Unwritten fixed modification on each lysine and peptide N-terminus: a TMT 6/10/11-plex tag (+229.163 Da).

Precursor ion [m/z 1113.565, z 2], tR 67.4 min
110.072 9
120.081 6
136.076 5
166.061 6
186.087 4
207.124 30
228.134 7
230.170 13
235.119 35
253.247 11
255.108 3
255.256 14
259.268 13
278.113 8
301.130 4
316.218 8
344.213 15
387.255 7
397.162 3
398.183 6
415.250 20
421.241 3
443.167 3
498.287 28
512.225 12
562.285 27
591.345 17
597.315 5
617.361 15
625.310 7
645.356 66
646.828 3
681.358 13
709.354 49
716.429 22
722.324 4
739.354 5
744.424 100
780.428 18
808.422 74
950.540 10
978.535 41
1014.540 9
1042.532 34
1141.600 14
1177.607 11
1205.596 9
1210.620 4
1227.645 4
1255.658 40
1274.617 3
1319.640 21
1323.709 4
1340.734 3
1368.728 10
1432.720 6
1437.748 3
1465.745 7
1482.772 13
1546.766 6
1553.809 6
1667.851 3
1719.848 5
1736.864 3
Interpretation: NAM[+15.9949]FVPHYNLNANSIIY [0.99]
Modifications: oxidation on M3
Calculated monoisotopic mass: 2225.1142 Da
Matched intensity: 69%
Bonds covered: 10 of 16
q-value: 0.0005
Termini: one end was not made by the enzyme
Labelled peaks: 110.072 -> immonium H, 120.081 -> immonium F, 136.076 -> immonium Y, 230.170 -> intact tag, 316.218 -> a1, 344.213 -> b1, 387.255 -> a2, 398.183 -> internal PHY, 415.250 -> b2, 498.287 -> b3-64, 512.225 -> internal PHYN, 562.285 -> b3, 625.310 -> internal PHYNL, 645.356 -> b4-64, 681.358 -> a4, 709.354 -> b4, 739.354 -> internal PHYNLN, 744.424 -> b5-64, 780.428 -> a5, 808.422 -> b5, 978.535 -> b7-64, 1014.540 -> a7, 1042.532 -> b7, 1141.600 -> b8-64, 1177.607 -> a8, 1205.596 -> b8, 1319.640 -> b9, 1368.728 -> b10-64, 1432.720 -> b10, 1482.772 -> b11-64, 1546.766 -> b11, 1553.809 -> b12-64, 1667.851 -> b13-64

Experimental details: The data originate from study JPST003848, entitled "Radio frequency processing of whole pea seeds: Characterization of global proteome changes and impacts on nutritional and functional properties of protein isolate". The material is from Lathyrus oleraceus subsp. oleraceus. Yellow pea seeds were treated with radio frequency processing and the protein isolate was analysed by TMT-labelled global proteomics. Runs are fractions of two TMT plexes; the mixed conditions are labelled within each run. Conditions of this sample: material: seed protein isolate. The proteins had been digested by trypsin. Measurements were performed with Q Exactive as the instrument.